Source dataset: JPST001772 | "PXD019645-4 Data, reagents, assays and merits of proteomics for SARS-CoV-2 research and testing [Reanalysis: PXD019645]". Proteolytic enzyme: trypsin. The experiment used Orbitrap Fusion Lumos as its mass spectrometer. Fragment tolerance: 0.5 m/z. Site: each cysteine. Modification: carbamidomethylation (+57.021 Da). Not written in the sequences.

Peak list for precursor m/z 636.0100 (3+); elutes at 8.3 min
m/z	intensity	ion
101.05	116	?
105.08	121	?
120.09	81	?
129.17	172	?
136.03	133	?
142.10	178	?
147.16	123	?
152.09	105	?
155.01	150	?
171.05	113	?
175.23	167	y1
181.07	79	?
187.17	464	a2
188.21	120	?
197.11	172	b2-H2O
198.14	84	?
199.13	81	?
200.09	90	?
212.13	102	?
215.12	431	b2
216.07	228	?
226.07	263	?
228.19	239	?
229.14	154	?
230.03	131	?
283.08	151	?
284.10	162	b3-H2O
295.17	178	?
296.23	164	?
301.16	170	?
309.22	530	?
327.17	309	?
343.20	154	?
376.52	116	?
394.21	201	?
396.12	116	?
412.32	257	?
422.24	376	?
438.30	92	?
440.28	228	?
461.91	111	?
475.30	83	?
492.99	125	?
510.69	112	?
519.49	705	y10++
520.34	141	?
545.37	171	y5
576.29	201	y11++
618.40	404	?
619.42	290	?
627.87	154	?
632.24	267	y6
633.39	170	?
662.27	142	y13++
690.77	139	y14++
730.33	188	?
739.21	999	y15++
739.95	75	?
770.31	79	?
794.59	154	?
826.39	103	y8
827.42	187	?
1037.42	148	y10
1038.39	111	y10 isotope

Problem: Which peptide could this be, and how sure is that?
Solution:
- LTSQPGATLPNGHSGLSLR (confident)

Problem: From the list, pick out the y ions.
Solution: y1, y5, y6, y8, y10, y11, y13, y14 and y15.

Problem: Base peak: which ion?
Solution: That's y15++ at m/z 739.21, in other words the last 15 residues (PGATLPNGHSGLSLR), charge 2+.